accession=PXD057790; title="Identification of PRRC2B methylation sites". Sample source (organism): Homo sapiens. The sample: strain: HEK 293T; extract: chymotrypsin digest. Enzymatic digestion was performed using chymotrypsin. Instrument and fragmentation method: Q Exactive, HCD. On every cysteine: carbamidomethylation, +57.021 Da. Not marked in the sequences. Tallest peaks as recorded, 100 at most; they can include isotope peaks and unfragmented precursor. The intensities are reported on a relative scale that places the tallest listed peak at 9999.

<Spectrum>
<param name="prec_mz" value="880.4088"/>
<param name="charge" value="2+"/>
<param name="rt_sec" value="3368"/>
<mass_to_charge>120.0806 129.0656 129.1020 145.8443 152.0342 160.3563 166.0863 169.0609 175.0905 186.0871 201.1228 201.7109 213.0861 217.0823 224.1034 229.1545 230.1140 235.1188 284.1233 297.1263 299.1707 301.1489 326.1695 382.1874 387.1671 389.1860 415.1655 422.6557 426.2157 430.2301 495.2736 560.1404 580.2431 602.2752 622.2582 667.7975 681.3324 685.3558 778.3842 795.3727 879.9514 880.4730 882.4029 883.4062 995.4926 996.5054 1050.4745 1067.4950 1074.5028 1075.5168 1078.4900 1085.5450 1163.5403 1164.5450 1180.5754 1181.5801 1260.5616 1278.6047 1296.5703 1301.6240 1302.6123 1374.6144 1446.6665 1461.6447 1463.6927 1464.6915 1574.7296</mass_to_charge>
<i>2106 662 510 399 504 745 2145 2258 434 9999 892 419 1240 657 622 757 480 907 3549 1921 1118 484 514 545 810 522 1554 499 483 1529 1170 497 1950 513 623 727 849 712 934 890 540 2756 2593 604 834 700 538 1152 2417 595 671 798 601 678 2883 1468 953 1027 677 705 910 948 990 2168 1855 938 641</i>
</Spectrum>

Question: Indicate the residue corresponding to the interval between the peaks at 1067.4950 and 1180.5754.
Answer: The two peaks differ by 113.0804; this matches leucine or isoleucine (L/I), residue mass 113.0841.

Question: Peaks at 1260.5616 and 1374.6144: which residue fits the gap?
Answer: gap=114.0528; residue=asparagine (N); residue mass=114.0429

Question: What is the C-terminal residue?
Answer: F, that is, phenylalanine.

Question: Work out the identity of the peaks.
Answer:
y1 +F 166.09
y2 +M 297.13
y5 +PDA 580.24
y9 1074.50
y10++ +E 602.28
y11 +G 1260.56
y12 +N 1374.61
y13 +S 1461.64
y14 +L 1574.73
b2 +GQ 186.09
b3 +L 299.17
b10 1067.50
b11 +L 1180.58
b14 +PDA 1463.69
b2-NH3 169.06
b11-NH3 1163.54
b14-NH3 1446.67
int LS 201.12
int PD 213.09
int PH 235.12
int GEP 284.12
int LPD 326.17
int PHF 382.19
int PDAM 415.17
int PHFL 495.27
imm(F) 120.08
b11-NH3 13C 1164.55
b11 13C 1181.58
b14 13C 1464.69

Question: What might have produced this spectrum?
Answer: GQLSNGEPHFLPDAMF 0.99